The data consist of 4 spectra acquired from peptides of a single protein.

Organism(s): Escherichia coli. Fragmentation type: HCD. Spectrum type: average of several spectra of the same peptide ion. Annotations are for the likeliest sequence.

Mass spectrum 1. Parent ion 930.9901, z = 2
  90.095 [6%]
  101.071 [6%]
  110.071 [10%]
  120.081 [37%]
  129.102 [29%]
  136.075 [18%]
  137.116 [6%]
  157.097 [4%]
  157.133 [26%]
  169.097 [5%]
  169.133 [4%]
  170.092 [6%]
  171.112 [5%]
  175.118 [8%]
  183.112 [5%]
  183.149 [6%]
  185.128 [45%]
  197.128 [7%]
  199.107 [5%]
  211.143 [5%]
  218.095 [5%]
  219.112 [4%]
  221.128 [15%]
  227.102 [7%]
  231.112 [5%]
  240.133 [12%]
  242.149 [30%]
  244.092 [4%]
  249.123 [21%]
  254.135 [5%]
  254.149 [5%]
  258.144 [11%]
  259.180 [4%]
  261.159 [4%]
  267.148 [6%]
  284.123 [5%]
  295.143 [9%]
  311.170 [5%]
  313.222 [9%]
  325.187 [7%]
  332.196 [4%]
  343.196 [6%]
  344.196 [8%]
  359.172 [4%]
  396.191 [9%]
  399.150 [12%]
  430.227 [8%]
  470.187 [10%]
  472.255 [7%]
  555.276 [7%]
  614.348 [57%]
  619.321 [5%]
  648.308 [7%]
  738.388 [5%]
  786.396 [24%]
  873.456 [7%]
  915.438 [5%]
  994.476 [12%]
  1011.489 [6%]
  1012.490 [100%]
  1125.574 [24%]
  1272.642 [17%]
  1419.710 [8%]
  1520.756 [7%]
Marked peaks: 120.081: Imm-F; 129.102: int GV-CO; 157.097: int GV; 157.133: a2; 171.112: int LG; 183.149: int LP-CO; 185.128: b2; 199.107: int PE-CO; 211.143: int LP; 221.128: int TF-CO; 227.102: int PE; 231.112: int TF-H2O; 240.133: int GVT-H2O; 242.149: b3; 244.092: int GDA; 249.123: int TF; 254.149: y2-H2O; 258.144: int GVT; 261.159: int FL; 267.148: int FF-CO; 284.123: int PEG; 295.143: int FF; 325.187: y3-H2O; 343.196: y3; 396.191: int TFF; 399.150: int PEGD; 430.227: y4; 470.187: int PEGDA; 614.348: y6; 786.396: y8; 915.438: y9; 994.476: y10-H2O; 1012.490: y10; 1125.574: y11; 1272.642: y12; 1419.710: y13; 1520.756: y14
Peptide: ALGVTFFLPEGDAISASR[Label:13C(6)15N(4)]
Assignment confidence: almost certain

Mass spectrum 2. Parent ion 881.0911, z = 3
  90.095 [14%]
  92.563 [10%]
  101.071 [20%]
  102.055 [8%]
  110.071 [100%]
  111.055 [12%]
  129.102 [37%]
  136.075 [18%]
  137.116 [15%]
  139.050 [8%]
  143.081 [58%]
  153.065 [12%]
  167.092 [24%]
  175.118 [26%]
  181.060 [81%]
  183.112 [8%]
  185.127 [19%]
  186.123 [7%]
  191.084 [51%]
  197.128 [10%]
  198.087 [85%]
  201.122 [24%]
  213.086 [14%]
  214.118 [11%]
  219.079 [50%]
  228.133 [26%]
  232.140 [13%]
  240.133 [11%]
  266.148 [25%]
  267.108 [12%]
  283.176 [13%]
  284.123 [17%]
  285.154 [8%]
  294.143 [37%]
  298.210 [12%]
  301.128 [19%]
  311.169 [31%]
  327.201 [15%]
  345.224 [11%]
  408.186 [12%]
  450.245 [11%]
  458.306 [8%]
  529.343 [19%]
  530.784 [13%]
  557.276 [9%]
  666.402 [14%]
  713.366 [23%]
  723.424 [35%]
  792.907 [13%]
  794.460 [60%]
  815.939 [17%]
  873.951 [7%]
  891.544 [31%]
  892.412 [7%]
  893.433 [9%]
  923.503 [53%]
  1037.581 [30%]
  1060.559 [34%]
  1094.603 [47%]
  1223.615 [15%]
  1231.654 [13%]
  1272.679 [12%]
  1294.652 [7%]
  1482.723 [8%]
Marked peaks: 101.071: Imm-Q; 102.055: Imm-E; 110.071: Imm-H; 136.075: Imm-Y; 175.118: y1; 191.084: a2; 219.079: b2; 232.140: y2; 298.210: int AII; 345.224: y3; 458.306: y4; 529.343: y5; 530.784: y10++; 666.402: y6; 723.424: y7; 794.460: y8; 923.503: y9; 1060.559: y10; 1223.615: y11; 1294.652: y12
Peptide: SMVM[Oxidation]TEAQK[Label:13C(6)15N(2)]ESTAYHEAGHAIIGR
Assignment confidence: almost certain

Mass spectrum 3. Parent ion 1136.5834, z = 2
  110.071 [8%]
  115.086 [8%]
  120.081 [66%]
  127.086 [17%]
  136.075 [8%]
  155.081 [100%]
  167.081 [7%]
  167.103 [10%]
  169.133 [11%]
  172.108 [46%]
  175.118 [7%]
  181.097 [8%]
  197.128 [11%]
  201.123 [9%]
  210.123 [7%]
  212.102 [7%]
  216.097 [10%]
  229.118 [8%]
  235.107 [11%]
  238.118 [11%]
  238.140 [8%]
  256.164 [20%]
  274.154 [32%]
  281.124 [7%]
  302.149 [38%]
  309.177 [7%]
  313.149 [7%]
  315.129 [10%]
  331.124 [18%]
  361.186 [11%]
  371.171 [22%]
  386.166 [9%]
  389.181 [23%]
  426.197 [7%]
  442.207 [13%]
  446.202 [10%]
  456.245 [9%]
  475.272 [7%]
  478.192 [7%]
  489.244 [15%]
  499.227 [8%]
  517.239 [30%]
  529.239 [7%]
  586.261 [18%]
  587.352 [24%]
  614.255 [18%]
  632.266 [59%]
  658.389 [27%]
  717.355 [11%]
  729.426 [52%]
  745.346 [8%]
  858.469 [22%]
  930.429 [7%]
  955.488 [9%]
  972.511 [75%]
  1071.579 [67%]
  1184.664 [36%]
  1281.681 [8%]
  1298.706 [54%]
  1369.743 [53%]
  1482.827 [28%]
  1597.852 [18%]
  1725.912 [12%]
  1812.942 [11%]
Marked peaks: 120.081: Imm-F; 127.086: int PG-CO; 155.081: int PG; 201.123: int DL-CO; 216.097: int SGA; 229.118: int DL; 235.107: int FS; 238.118: b3-H2O; 256.164: y2; 302.149: int PGF; 313.149: b4; 315.129: int NEA; 331.124: int SGAD; 386.166: int NEAA; 389.181: int PGFS; 442.207: b5-H2O; 446.202: int PGFSG; 456.245: int LVNE; 517.239: int PGFSGA; 529.239: b6-H2O; 586.261: b7-H2O; 587.352: y5; 658.389: y6; 729.426: y7; 858.469: y8; 955.488: y9-NH3; 972.511: y9; 1071.579: y10; 1184.664: y11; 1281.681: y12-NH3; 1298.706: y12; 1369.743: y13; 1482.827: y14; 1597.852: y15; 1725.912: y17; 1812.942: y18
Peptide: GTPGFSGADLANLVNEAALFAAR[Label:13C(6)15N(4)]
Assignment confidence: almost certain

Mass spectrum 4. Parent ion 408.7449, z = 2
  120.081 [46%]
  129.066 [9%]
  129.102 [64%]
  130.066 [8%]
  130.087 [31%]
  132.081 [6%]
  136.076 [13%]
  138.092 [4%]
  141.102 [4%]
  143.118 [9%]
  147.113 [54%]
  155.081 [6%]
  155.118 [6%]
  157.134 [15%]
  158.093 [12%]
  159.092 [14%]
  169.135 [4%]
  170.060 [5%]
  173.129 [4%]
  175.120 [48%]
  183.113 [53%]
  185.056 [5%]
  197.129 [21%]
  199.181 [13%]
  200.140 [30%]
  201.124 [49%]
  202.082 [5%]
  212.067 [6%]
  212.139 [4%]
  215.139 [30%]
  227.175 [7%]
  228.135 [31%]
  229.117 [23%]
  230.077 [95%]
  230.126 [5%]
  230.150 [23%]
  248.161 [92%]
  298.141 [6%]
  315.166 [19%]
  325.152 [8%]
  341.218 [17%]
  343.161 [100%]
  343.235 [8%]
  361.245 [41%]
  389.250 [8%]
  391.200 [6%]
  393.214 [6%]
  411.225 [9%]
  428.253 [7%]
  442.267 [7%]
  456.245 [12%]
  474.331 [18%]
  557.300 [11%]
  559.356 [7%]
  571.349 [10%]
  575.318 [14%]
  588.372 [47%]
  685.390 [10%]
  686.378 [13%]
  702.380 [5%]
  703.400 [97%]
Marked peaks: 129.102: y1-H2O; 130.087: y1-NH3; 147.113: y1; 197.129: int LT-H2O; 199.181: int LL-CO; 200.140: int NL-CO; 201.124: a2; 202.082: int DN-CO; 215.139: int LT; 227.175: int LL; 228.135: int NL; 229.117: b2; 230.077: int DN; 230.150: y2-H2O; 248.161: y2; 315.166: a3; 325.152: b3-H2O; 341.218: int NLL; 343.161: b3; 343.235: y3-H2O; 361.245: y3; 428.253: a4; 442.267: int NLLT; 456.245: b4; 474.331: y4; 571.349: y5-NH3; 588.372: y5; 685.390: y6-H2O; 686.378: y6-NH3; 703.400: y6
Peptide: LDNLLTK
Assignment confidence: almost certain

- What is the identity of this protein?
  ATP-dependent zinc metalloprotease FtsH (ftsH, P0AAI3).

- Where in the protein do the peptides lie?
  LDNLLTK (78-84), GTPGFSGADLANLVNEAALFAAR (352-374), SMVMTEAQKESTAYHEAGHAIIGR (400-423), ALGVTFFLPEGDAISASR (442-459).

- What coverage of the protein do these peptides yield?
  Residue count: 72 covered of 644 total (11%).